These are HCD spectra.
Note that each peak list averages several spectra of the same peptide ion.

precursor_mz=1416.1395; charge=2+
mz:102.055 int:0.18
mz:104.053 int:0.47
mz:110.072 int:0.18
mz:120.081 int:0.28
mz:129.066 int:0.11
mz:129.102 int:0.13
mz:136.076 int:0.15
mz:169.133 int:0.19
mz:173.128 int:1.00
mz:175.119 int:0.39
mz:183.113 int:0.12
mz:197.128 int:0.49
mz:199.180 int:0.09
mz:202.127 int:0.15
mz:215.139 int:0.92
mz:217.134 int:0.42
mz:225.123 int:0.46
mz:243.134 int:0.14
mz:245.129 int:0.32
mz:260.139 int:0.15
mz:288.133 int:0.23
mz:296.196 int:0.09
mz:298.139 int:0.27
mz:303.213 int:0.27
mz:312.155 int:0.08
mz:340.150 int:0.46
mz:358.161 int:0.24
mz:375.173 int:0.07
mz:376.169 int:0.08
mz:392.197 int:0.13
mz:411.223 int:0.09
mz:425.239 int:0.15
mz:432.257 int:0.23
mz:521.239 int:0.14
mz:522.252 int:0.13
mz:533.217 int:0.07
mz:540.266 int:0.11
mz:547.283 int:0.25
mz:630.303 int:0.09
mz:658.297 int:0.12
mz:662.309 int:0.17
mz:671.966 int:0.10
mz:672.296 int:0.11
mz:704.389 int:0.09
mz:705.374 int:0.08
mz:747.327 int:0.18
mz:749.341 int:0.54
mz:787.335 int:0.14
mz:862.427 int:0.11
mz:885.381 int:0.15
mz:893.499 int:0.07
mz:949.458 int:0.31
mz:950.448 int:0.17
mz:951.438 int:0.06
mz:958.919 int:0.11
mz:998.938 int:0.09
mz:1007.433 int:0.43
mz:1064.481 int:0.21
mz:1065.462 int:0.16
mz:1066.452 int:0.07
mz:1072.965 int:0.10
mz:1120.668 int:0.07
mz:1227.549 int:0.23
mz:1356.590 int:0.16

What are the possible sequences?
* ELDISIM[Oxidation]PFFEHEYDSLSDDEKR - 0.99

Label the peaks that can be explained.
a2 215.139
y6 749.341
Imm-M 104.053
b3-H2O 340.150
b2-H2O 225.123
PF-CO internal 217.134
y1 175.119
PF internal 245.129
y8 949.458
Imm-F 120.081
y2 303.213
y4 547.283
b3 358.161
y3 432.257
y10 1227.549
y9 1064.481
a1 102.055
Imm-H 110.072
y12 2+ 747.327
y5 662.309
y8 M+1 950.448
y11 1356.590
Imm-Y 136.076
y14 2+ 885.381
PFFEHE internal 787.335
PFFE internal 521.239
b2 243.134
PFF internal 392.197
PFFEH internal 658.297
y15 2+ 958.919
y7 862.427
b5-H2O 540.266
y16-NH3 2+ 998.938
y8 M+2 951.438

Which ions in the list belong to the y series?
y1, y2, y3, y4, y5, y6, y7, y8, y9, y10, y11, y12, y14 and y15.

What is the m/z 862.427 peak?
You are looking at y7 at m/z 862.427, which corresponds to the last 7 residues (LSDDEKR), charge 1+.